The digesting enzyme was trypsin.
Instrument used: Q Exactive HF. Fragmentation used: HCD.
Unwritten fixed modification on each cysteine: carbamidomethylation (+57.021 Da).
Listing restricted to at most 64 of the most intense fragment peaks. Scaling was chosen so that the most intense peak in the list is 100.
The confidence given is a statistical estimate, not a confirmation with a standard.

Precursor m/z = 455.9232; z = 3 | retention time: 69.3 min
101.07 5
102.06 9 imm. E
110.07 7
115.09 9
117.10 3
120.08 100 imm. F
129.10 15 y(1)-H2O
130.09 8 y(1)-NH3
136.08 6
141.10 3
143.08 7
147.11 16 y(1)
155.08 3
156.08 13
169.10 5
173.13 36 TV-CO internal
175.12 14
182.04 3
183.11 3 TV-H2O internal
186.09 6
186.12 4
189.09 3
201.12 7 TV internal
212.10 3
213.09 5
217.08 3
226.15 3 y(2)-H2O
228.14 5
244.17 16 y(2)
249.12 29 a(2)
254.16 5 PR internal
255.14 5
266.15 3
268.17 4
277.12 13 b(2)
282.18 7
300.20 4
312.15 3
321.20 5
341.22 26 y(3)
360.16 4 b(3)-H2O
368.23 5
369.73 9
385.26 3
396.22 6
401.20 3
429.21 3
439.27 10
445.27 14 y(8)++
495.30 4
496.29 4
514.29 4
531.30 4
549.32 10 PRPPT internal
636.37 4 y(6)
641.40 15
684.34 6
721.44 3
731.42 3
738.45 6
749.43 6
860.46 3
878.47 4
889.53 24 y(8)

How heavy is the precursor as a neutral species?
1364.748 Da = 3 × (m/z − 1.00728).

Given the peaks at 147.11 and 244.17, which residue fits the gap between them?
The spacing of 97.06 matches proline (P), whose residue mass is 97.05.

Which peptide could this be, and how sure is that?
FETVPRPPTPPK
Confidence: 0.99

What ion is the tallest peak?
Peak at m/z 120.08, assigned imm. F: the immonium ion of phenylalanine.

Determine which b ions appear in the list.
b2.